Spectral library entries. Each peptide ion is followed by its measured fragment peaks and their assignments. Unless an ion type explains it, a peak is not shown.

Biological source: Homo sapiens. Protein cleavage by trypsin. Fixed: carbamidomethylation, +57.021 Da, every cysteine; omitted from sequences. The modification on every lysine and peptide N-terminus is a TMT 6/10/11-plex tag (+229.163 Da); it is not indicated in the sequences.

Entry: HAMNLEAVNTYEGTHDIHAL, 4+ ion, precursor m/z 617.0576
<peaks>
(102.055, 11) <imm E>
(104.053, 34) <imm M>
(110.071, 98) <imm H>
(136.076, 39) <imm Y>
(143.118, 22) <int AV-CO>
(171.113, 5) <int AV>
(183.076, 5) <int EA-H2O>
(188.103, 7) <int NT-CO>
(198.088, 15) <int NT-H2O>
(200.139, 7) <int NL-CO>
(201.087, 14) <int EA>
(209.104, 12) <int HA>
(216.098, 14) <int NT>
(219.638, 5) <b2²⁺>
(228.134, 5) <int NL>
(230.170, 72) <whole tag>
(243.134, 7) <int LE>
(251.149, 8) <int IH>
(253.094, 7) <int HD>
(285.156, 6) <b3²⁺>
(293.114, 4) <int YE>
(314.172, 4) <int LEA>
(339.234, 8) <a1>
(340.199, 17) <y3>
(366.180, 6) <int HDI>
(367.228, 59) <b1>
(398.720, 6) <b5²⁺>
(411.161, 14) <int GTHD>
(437.215, 4) <int DIHA>
(438.267, 84) <b2>
(463.240, 4) <b6²⁺>
(568.305, 7) <y5>
(569.310, 37) <b3>
(655.357, 5) <a4>
(683.349, 100) <b4>
(705.364, 5) <y6>
(796.438, 6) <b5>
(908.450, 5) <b6-NH3>
(925.469, 7) <b6>
(996.520, 6) <b7>
</peaks>
Confidence: high, 99%